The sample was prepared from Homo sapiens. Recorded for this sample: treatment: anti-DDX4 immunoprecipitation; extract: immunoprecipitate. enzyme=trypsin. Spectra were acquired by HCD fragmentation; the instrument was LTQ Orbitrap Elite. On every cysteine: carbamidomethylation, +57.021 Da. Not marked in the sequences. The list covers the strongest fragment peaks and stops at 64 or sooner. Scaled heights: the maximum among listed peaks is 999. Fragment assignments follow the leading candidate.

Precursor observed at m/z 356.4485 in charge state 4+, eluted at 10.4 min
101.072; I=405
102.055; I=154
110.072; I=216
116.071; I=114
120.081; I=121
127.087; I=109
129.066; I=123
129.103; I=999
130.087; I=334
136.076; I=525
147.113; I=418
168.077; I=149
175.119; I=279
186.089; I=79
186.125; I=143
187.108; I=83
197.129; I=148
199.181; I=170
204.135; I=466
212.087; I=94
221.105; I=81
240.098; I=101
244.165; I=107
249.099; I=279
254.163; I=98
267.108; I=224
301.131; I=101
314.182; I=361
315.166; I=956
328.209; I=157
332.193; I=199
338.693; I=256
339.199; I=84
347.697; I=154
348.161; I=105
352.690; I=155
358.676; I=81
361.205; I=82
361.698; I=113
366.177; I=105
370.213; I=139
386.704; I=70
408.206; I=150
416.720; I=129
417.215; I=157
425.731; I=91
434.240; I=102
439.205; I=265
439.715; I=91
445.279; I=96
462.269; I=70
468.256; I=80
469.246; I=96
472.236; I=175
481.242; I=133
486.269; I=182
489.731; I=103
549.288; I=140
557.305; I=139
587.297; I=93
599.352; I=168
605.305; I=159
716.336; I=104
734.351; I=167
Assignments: 147.11: y1 +K, 204.14: y2 +G, 332.19: y3 +Q, 445.28: y4 +L, 267.11: b2 +EH, 366.18: b3 +V, 361.70: b6^2 +KEV, 425.73: b7^2 +Q, 129.10: y1-H2O, 130.09: y1-NH3, 186.13: y2-H2O, 187.11: y2-NH3, 314.18: y3-H2O, 315.17: y3-NH3, 249.10: b2-H2O, 348.16: b3-H2O, 605.31: b5-H2O, 352.69: b6-H2O^2, 416.72: b7-H2O^2, 417.22: b7-NH3^2, 481.24: b8-NH3^2, 102.06: a1, 101.07: immonium Q, 110.07: immonium H
Possible peptides:
1. EHVKEVQQLQGK	very high
PTMs: none | Molecular formula: C61H103N19O20 | Theoretical neutral mass: 1421.7627 Da | Error: +1.6 ppm | Intensity explained: 54% | Backbone bonds with an ion: 8 of 11 | Taxon: Homo sapiens | Residues the ladder does not order: E1-H2, K4-V6